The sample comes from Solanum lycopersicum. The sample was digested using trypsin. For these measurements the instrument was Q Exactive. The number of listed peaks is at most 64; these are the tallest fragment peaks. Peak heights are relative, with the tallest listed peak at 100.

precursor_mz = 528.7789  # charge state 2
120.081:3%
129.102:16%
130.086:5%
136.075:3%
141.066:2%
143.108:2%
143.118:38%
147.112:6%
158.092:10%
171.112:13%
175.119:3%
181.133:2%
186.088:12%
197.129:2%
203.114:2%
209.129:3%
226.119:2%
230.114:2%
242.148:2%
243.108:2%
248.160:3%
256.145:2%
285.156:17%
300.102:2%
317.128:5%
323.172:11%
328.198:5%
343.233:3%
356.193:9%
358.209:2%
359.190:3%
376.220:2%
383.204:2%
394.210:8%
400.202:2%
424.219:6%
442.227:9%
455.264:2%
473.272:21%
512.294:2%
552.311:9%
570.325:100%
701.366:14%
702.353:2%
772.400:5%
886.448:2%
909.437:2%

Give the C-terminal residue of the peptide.
Lysine, symbol K.

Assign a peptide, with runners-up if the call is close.
#1 GINAMPPQTK, 99%

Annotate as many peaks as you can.
570.33 y5, 143.12 a2, 473.27 y4, 285.16 b3, 129.10 y1-H2O, 701.37 y6, 171.11 b2, 186.09 int. NA, 323.17 int. PPQ, 158.09 int. NA-CO, 552.31 y5-H2O, 356.19 b4, 424.22 int. PPQT, 147.11 y1, 328.20 a4, 130.09 y1-NH3, 317.13 int. NAM, 772.40 y7, 248.16 y2, 359.19 y3-NH3, 886.45 y8, 226.12 int. PQ, 455.26 y4-H2O, 376.22 y3, 358.21 y3-H2O, 230.11 int. QT

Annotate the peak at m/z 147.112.
m/z 147.112 is due to y1, that is, the last residue (K), charge 1+.

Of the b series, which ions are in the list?
b2, b3 and b4.

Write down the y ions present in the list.
y1, y2, y3, y4, y5, y6, y7 and y8.